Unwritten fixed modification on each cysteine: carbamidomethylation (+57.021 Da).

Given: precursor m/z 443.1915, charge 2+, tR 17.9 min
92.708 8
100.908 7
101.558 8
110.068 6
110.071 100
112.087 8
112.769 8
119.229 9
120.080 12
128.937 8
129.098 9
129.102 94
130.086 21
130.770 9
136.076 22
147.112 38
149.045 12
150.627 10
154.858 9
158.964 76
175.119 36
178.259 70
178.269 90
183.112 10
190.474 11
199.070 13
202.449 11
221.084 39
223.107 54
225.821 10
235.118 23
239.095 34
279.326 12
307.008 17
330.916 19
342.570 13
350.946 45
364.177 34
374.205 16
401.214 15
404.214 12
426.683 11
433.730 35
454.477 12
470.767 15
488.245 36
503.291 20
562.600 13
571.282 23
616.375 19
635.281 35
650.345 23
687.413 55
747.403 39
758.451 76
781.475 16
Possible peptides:
1. SYM(+15.99)SPER (very likely)
Modifications: oxidation on M3
Theoretical neutral mass: 884.3698 Da
Mass error: -1.5 ppm
Bonds covered: 4 of 6
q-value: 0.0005
From protein: Dual specificity mitogen-activated protein kinase kinase 1 (MAP2K1, A0A2I3LF26)
Protein positions: 228-234
Residues whose order the peaks leave open: S1-Y2, P5-E6
Peak assignments:
- 112.087: R-17 immonium
- 136.076: Y immonium
- 175.119: y1
- 223.107: a2
- 401.214: y3
- 488.245: y4
- 571.282: y5-64
- 635.281: y5

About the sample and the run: Sample conditions: organism: Papio (baboon). Proteins were subjected to digestion with trypsin. The peptide ions were fragmented by HCD; the mass spectrometer was Orbitrap Fusion Lumos.